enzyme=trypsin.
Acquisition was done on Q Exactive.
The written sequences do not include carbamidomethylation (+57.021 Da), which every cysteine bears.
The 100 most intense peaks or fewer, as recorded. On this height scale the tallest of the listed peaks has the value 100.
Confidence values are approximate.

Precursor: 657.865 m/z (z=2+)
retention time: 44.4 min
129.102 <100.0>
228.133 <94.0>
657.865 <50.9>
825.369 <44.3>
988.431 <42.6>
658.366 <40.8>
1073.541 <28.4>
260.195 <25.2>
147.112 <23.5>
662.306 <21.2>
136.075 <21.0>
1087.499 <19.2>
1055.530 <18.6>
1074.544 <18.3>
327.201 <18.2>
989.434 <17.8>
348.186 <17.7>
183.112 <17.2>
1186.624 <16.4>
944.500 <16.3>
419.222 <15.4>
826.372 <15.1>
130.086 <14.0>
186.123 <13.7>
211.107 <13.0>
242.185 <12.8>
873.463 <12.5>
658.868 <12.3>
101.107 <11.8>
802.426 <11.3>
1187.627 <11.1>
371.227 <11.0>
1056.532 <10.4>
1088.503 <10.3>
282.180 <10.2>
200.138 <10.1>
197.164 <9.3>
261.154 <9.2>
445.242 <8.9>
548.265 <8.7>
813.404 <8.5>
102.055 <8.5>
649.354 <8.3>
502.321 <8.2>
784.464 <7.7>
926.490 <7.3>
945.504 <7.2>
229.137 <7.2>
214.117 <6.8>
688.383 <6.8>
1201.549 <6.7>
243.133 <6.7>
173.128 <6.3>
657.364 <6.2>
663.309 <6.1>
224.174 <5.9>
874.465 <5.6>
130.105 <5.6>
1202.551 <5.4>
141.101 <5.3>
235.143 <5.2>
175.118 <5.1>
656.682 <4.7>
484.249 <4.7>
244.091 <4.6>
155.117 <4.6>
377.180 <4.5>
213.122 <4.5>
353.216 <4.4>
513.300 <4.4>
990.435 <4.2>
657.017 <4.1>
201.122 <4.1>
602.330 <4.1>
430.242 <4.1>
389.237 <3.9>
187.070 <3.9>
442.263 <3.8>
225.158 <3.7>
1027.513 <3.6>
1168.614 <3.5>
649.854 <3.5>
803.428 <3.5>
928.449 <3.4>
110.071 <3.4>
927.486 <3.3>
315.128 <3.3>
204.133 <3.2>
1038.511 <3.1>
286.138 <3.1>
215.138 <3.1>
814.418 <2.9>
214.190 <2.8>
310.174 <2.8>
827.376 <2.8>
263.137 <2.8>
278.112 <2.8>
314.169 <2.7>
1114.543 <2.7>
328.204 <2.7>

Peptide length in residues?
Its length is 12 residues.

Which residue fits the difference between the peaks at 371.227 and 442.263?
The residue mass of alanine (A) is 71.037, which matches the gap of 71.036.

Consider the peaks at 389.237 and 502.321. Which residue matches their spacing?
The step is 113.084; leucine or isoleucine (L/I) has residue mass 113.084 and matches it.

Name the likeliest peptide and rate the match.
1) KLEAANGELELK [99%]

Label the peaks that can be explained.
ion	m/z
a1	101.107
imm. E	102.055
y1-18	129.102
y1-17	130.086
y1-18 13C	130.105
y1	147.112
a2	214.190
b2-18	224.174
b2-17	225.158
b2	242.185
y2	260.195
int LEA	314.169
b3-18	353.216
b3	371.227
y3	389.237
b4	442.263
y4	502.321
b5	513.300
p-17^2	649.354
p-17^2 13C	649.854
p^2	657.865
p^2 13C	658.366
p^2 13C2	658.868
y6	688.383
y7	802.426
y7 13C	803.428
b8	813.404
y8	873.463
y8 13C	874.465
b9	926.490
b9 13C	927.486
y9	944.500
y9 13C	945.504
b10-17	1038.511
b10	1055.530
b10 13C	1056.532
y10	1073.541
y10 13C	1074.544
b11	1168.614
y11	1186.624
y11 13C	1187.627
Probable second peptide in the scan: INVYYNEASGGK (2+), giving y2 204.133, b2 228.133, y3 261.154, b3 327.201, y4 348.186, y5 419.222, y6 548.265, y7 662.306, y8 825.369, y9 988.431, y10 1087.499, y11 1201.549